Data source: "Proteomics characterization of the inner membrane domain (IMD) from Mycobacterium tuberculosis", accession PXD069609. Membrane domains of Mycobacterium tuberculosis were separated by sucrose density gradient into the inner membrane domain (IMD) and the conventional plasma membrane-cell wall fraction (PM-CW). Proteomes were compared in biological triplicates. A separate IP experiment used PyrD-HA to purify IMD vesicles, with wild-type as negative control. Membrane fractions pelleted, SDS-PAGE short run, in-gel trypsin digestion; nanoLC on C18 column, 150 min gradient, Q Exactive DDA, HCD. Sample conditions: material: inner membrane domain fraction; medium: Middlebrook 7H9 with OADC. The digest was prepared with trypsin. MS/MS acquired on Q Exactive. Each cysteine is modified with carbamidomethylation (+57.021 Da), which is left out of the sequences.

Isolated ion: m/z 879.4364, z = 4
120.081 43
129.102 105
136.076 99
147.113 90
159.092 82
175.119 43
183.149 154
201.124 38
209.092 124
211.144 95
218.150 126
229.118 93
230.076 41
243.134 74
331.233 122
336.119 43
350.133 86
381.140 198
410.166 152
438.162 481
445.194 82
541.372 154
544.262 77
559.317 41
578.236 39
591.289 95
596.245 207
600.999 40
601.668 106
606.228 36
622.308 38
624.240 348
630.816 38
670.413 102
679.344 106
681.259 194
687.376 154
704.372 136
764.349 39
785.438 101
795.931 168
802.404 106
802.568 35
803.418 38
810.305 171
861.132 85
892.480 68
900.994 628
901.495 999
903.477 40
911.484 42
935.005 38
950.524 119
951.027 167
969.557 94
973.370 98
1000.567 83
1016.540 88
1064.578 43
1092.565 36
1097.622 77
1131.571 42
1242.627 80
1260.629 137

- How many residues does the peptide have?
  It contains 33 residues.

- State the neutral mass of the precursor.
  First m/z − 1.00728, then × 4: 3513.716 Da.

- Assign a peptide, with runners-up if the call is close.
  [Gln->pyro-Glu]-QPDGGWGEYVSDLEVVPIGGEHIQAIDEPIIAK, very strong

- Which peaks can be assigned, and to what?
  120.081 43 ?
129.102 105 y1-H2O
136.076 99 imm(Y)
147.113 90 y1
159.092 82 imm(W)
175.119 43 ?
183.149 154 internal PI-CO
201.124 38 y2-NH3
209.092 124 b2
211.144 95 internal PI
218.150 126 y2
229.118 93 internal DL
230.076 41 internal DGG
243.134 74 internal LE
331.233 122 y3
336.119 43 ?
350.133 86 internal GEY
381.140 198 b4
410.166 152 a5
438.162 481 b5
445.194 82 internal SDLE
541.372 154 y5
544.262 77 ?
559.317 41 ?
578.236 39 ?
591.289 95 internal PIGGEH
596.245 207 a6
600.999 40 y17+++
601.668 106 ?
606.228 36 b6-H2O
622.308 38 ?
624.240 348 b6
630.816 38 ?
670.413 102 y6
679.344 106 ?
681.259 194 b7
687.376 154 ?
704.372 136 ?
764.349 39 ?
785.438 101 y7
795.931 168 y15++
802.404 106 ?
802.568 35 ?
803.418 38 ?
810.305 171 b8
861.132 85 ?
892.480 68 y17-NH3++
900.994 628 y17++
901.495 999 y17++ 13C
903.477 40 ?
911.484 42 ?
935.005 38 ?
950.524 119 y18++
951.027 167 y18++ 13C
969.557 94 y9
973.370 98 b9
1000.567 83 ?
1016.540 88 ?
1064.578 43 y20++
1092.565 36 ?
1097.622 77 y10
1131.571 42 ?
1242.627 80 ?
1260.629 137 ?